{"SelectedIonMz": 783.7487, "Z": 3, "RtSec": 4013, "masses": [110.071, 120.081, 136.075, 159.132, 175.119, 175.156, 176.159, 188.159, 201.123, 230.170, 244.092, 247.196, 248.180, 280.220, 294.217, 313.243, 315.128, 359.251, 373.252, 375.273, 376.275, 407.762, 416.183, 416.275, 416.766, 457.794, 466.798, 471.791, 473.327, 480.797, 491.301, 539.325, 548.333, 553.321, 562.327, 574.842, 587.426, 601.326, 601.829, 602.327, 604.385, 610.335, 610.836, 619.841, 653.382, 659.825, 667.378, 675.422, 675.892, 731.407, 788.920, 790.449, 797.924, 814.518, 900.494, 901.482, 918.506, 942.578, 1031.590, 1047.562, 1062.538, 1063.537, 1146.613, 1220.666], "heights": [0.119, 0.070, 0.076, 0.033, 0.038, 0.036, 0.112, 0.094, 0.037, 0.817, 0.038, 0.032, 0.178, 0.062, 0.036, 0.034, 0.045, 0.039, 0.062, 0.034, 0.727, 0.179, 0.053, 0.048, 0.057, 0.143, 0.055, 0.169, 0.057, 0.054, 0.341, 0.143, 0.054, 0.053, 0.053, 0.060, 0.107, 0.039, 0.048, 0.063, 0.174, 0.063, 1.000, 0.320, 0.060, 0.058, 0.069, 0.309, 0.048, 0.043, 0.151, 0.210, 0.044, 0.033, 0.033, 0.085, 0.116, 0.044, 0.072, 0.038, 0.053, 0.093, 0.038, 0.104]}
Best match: (tmt)-K(tmt)TGS(ph)QYDIQDAIDK(tmt)
Confidence: strong
Formula: C91[13C]12H169N21[15N]3O35P; Calculated mass: 2348.2233 Da; Mass error: +0.4 ppm; Protein match: Desmoplakin (DSP, P15924); Order not shown by the fragments: T2-G3, S4-Y6
Fragment assignments:
136.075,imm(Y)
230.170,whole tag
244.092,internal-QD
294.217,b1++
315.128,internal-QDA
359.251,y1-NH3
373.252,b3++
376.275,y1
407.762,b4-H3PO4++
471.791,b5-H3PO4++
491.301,y2
553.321,b6-H3PO4++
587.426,b1
604.385,y3
610.836,b7-H3PO4++
659.825,b7++
667.378,b8-H3PO4++
675.422,y4
731.407,b9-H3PO4++
788.920,b10-H3PO4++
790.449,y5
814.518,b4-H3PO4
900.494,y6-H2O
901.482,y6-NH3
918.506,y6
942.578,b5-H3PO4
1031.590,y7
1146.613,y8
1220.666,b7-H3PO4

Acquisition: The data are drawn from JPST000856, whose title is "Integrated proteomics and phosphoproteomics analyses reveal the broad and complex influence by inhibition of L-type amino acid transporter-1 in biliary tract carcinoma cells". The sample under study is from Homo sapiens. Digestion of the proteins employed trypsin. Measured on Q Exactive.